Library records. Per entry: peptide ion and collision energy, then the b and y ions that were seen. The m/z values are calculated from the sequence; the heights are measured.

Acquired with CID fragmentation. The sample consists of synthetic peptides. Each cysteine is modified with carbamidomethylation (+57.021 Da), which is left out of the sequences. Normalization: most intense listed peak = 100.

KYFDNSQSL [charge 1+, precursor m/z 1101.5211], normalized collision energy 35
347.1925	3	y3
434.2245	2	y4
439.2340	15	b3
548.2675	6	y5
554.2609	97	b4
663.2944	6	y6
668.3038	24	b5
755.3359	46	b6
810.3629	23	y7
883.3945	100	b7
970.4265	97	b8
973.4261	37	y8

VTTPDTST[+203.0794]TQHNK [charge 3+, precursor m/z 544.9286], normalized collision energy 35
201.1234	11	b2
466.2276	2	y6 2+
514.2507	1	b5
560.2675	2	y8 2+
615.2985	15	b6
617.7809	1	y9 2+
666.3073	48	y10 2+
716.8312	100	y11 2+
767.3550	20	y12 2+

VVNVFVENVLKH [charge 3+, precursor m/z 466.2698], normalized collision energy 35
199.1441	5	b2
313.1870	1	b3
412.2554	1	b4
419.7427	1	y7 2+
493.2769	10	y8 2+
542.8111	6	y9 2+
599.8326	100	y10 2+
649.3668	13	y11 2+

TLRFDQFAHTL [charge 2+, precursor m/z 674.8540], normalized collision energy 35
233.1496	3	y2
370.2085	10	y3
371.2401	5	b3
381.2007	2	b6 2+
441.2456	3	y4
454.7349	2	b7 2+
489.7376	1	y8 2+
490.2534	5	b8 2+
518.3085	3	b4
558.7829	100	b9 2+
567.7881	7	y9 2+
588.3140	19	y5
609.3067	86	b10 2+
624.3302	2	y10 2+
633.3355	37	b5
716.3726	7	y6
761.3940	11	b6
831.3995	2	y7
908.4625	19	b7
978.4680	4	y8
979.4996	97	b8
1116.5585	10	b9
1134.5691	1	y9

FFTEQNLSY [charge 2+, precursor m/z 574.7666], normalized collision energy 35
182.0812	50	y1
269.1132	51	y2
295.1441	29	b2
382.1973	11	y3
396.1918	7	b3
496.2402	31	y4
525.2344	11	b4
624.2988	10	y5
653.2930	40	b5
753.3414	6	y6
767.3359	17	b6
854.3890	34	y7
880.4199	67	b7
967.4520	100	b8

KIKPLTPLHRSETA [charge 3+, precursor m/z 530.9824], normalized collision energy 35
191.1026	2	y2
242.1863	7	b2
341.2365	5	b6 2+
350.6723	25	y6 2+
370.2813	6	b3
389.7629	5	b7 2+
407.1772	3	y4
446.3049	8	b8 2+
455.7407	100	y8 2+
467.3340	8	b4
506.2645	15	y9 2+
514.8344	5	b9 2+
563.2784	20	y5
580.4181	7	b5
592.8849	10	b10 2+
611.3329	45	y11 2+
636.4009	4	b11 2+
675.3804	47	y12 2+
681.4658	32	b6
700.3373	61	y6
731.9225	78	y13 2+
751.4461	6	b13 2+
813.4213	11	y7
891.6026	6	b8
910.4741	32	y8
1011.5218	3	y9
1221.6586	3	y11

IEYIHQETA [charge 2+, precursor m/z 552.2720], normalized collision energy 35
191.1026	7	y2
243.1339	26	b2
406.1973	7	b3
431.2087	4	y7 2+
448.2038	3	y4
457.2243	4	b7 2+
495.7300	2	y8 2+
507.7482	100	b8 2+
519.2813	8	b4
585.2627	13	y5
656.3402	5	b5
698.3468	9	y6
784.3988	3	b6
861.4101	55	y7
913.4414	24	b7
990.4527	4	y8
1014.4891	2	b8

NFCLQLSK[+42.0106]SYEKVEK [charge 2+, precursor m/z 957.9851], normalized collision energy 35
276.1554	4	y2
375.2238	15	y3
422.1493	31	b3
503.3188	23	y4
517.2604	2	b8 2+
535.2333	11	b4
570.3008	1	y9 2+
632.3614	11	y5
663.2919	12	b5
690.8721	5	y11 2+
747.4141	11	y12 2+
770.8768	5	b12 2+
776.3760	20	b6
795.4247	19	y6
820.4111	5	b13 2+
827.4294	86	y13 2+
863.4080	9	b7
882.4567	55	y7
884.9324	9	b14 2+
900.9637	31	y14 2+
1033.5135	8	b8
1052.5623	35	y8
1120.5455	6	b9
1139.5942	100	y9
1252.6783	68	y10
1283.6089	2	b10
1380.7369	36	y11
1412.6515	13	b11
1493.8210	21	y12
1540.7465	4	b12
1639.8148	24	b13
1653.8517	8	y13
1768.8574	11	b14

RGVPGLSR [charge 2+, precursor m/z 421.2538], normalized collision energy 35
175.1190	64	y1
214.1299	6	b2
262.1510	7	y2
265.1583	8	y5 2+
313.1983	44	b3
334.1979	5	b7 2+
343.2032	2	y7 2+
375.2350	4	y3
410.2510	2	b4
432.2565	5	y4
467.2725	26	b5
529.3093	100	y5
580.3566	89	b6
628.3777	24	y6
667.3886	91	b7
685.3992	93	y7